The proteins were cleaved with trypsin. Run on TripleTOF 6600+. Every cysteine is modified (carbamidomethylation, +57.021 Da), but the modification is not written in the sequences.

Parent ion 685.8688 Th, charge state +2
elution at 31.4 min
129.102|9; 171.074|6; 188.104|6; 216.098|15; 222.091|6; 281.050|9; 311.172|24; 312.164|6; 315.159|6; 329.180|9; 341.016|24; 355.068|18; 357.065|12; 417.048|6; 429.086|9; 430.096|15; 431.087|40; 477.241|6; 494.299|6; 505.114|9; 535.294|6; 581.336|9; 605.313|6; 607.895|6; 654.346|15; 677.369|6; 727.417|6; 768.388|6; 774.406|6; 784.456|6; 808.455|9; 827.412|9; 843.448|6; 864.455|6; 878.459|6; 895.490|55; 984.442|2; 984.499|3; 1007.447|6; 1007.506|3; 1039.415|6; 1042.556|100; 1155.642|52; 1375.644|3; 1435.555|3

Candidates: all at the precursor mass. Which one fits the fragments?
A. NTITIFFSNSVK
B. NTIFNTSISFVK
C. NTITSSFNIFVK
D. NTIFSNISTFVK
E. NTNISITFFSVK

The answer is D, NTIFSNISTFVK. Match counts for b and y ions: 4 for A, 5 for B, 4 for C, 8 for D and 2 for E.

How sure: firm, 99%
What each peak is: 1042.556 -> y9, 895.490 -> y8, 1155.642 -> y10, 311.172 -> b3-H2O, 216.098 -> b2, 129.102 -> y1-H2O, 329.180 -> b3, 581.336 -> y5, 808.455 -> y7, 188.104 -> a2, 494.299 -> y4, 878.459 -> y8-NH3